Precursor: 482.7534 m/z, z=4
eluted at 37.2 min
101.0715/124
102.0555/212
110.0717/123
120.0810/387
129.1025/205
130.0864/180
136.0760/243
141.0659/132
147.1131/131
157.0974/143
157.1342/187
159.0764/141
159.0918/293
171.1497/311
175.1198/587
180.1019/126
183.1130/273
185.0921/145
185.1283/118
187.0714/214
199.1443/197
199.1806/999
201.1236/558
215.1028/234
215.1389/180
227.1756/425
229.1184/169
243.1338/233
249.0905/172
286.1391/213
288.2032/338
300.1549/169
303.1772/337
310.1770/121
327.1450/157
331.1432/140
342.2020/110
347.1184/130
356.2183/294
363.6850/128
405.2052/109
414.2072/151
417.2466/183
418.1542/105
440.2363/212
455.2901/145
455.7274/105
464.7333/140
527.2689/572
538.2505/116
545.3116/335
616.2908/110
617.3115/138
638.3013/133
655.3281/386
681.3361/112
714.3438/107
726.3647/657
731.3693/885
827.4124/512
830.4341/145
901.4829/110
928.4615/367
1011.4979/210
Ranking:
  IIEVVDAIM[Oxidation]TTAQSHQR 99%
PTMs: oxidation on M9; Chemical formula: C81H138N24O28S; Theoretical neutral mass: 1926.9833 Da; Error: +0.6 ppm; Source protein: ATP-dependent 6-phosphofructokinase, platelet type (PFKP, Q01813); Residues whose order the peaks leave open: V5-I8
Explained peaks: imm. Q 101.0715, imm. E 102.0555, imm. H 110.0717, int AI-CO 157.1342, int DA-CO 159.0764, y1 175.1198, int AI 185.1283, int DA 187.0714, a2 199.1806, int EV-CO 201.1236, int VD 215.1028, int IE-CO 215.1389, b2 227.1756, int EV 229.1184, int IE 243.1338, int M[Oxidation]T 249.0905, int VDA 286.1391, int DAI 300.1549, y2 303.1772, int IEV 342.2020, b3 356.2183, y6++ 363.6850, y7-H2O++ 405.2052, y7++ 414.2072, y3 440.2363, b4 455.2901, y8-H2O++ 455.7274, y8++ 464.7333, y4 527.2689, y9++ 538.2505, y5-NH3 638.3013, y5 655.3281, y6 726.3647, y7 827.4124, y8 928.4615, y9-CH4SO 1011.4979
Likely interfering peptide: VVWC[Carbamidomethyl]AVGEQELR, charge 3, m/z 482.58; its peaks: b2 199.1443, y2 288.2032, y3 417.2466, b5 616.2908, y6 731.3693, y7 830.4341

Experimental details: organism=Homo sapiens. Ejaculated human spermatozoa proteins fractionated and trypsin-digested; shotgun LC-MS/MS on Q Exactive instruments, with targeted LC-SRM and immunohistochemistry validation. Sample conditions: material: ejaculated spermatozoa. Digestion was done with trypsin. Acquired with HCD fragmentation.